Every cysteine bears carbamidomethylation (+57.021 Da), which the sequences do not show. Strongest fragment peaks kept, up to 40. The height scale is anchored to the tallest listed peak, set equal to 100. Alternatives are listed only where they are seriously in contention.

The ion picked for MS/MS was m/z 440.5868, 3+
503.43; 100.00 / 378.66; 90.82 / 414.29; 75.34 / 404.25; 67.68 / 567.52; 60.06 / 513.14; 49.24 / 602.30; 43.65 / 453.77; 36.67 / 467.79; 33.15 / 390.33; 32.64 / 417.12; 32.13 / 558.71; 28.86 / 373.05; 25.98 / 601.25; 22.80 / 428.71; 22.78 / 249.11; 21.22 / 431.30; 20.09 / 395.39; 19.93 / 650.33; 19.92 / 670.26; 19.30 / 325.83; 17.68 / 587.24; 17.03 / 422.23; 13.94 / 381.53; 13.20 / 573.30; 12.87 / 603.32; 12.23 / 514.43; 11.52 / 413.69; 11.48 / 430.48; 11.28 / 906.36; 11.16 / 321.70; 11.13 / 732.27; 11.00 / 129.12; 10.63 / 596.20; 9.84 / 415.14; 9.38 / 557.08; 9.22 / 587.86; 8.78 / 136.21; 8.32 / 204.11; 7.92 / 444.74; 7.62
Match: ADKAGNIHVPIGK
Match probability: 0.99
Modified residues: none | Formula: C58H98N18O17 | Monoisotopic mass: 1318.7357 Da | Error: +2.1 ppm | Share of listed intensity explained: 69% | Protein: Large ribosomal subunit protein uL1 (rplA, A0A2T5IJB3) | Protein positions: 165-177 | Protein's organism: Trichococcus patagoniensis | Observed mass: 1318.739 Da | Residues the ladder does not order: G5-N6, P10-I11
Fragment assignments: y1-H2O at 129.12, y2 at 204.11, y6^2 at 325.83, y11^3 at 378.66, b8-H2O^2 at 395.39, b8^2 at 404.25, y4 at 414.29, y4 M+1 at 415.14, y12^3 at 417.12, b9-H2O^2 at 444.74, b9^2 at 453.77, y9^2 at 467.79, y10^2 at 503.43, y5 at 513.14, b6 at 557.08, b11^2 at 558.71, y11^2 at 567.52, b12^2 at 587.24, y6 at 650.33, b7 at 670.26, b9 at 906.36

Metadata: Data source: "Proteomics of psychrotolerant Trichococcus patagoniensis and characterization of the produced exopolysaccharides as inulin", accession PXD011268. The origin of the sample is Trichococcus patagoniensis. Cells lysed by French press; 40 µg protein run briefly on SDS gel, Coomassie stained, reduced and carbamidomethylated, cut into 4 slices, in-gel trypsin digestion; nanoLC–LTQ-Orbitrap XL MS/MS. The sample: strain: DSM 18806T; material: cells; treatment: growth at 30 °C; extract: French press lysate, in-gel tryptic digest; fraction: gel slice c. Cleaved with trypsin. Fragmentation = CID. Fragment m/z values are accurate only to about 0.5.